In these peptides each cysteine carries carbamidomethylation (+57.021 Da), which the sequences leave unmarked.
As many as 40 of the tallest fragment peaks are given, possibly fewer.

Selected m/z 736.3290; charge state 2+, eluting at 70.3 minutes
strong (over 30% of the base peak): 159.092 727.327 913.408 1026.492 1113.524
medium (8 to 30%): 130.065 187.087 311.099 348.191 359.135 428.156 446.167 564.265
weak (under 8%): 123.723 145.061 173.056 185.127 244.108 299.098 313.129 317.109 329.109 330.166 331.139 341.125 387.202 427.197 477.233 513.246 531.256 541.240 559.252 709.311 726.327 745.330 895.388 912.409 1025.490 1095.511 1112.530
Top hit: DGWSLWYSEYR(+10.01) [99%]
Elemental formula: C63[13C]6H88N12[15N]4O20
Calculated mass: 1470.6443 Da
Bond coverage: 9 of 10
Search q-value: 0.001
Protein's organism: Homo sapiens
Observed mass: 1470.643 Da
Peak identities:
159.09	imm(W)
913.41	y6
1113.52	y8
727.33	y5
1026.49	y7
564.27	y4
359.14	b3
428.16	b4-H2O
348.19	y2
446.17	b4
185.13	y1
541.24	b5-H2O
341.13	b3-H2O
244.11	internal GW
531.26	a5
331.14	a3
1095.51	y8-H2O
173.06	b2
477.23	y3
745.33	b6
559.25	b5
387.20	internal WSL
709.31	y5-H2O
145.06	a2

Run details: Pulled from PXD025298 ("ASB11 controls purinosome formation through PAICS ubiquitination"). Sample from Homo sapiens. The study asks how the E3 ligase adaptor ASB11 controls purinosome formation through ubiquitination of the purine synthesis enzyme PAICS. Cells overexpressing ASB11 (heavy SILAC) or an empty vector (light SILAC) were treated with MG132 and mixed, and ubiquitinated peptides were enriched to map ASB11 substrates. Sample details: material: kidney cells; treatment: proteasome inhibitor MG132; dose: 1 mM; time: 16 hours; medium: SILAC DMEM with 10% dialyzed fetal bovine serum; extract: K-ε-GG ubiquitin remnant peptide enrichment; method: SILAC (heavy Arg10/Lys6 vs light), Orbitrap Elite; silac mix: ASB11 overexpression (heavy) vs empty vector (light). Digest: trypsin. Fragmentation mode: HCD.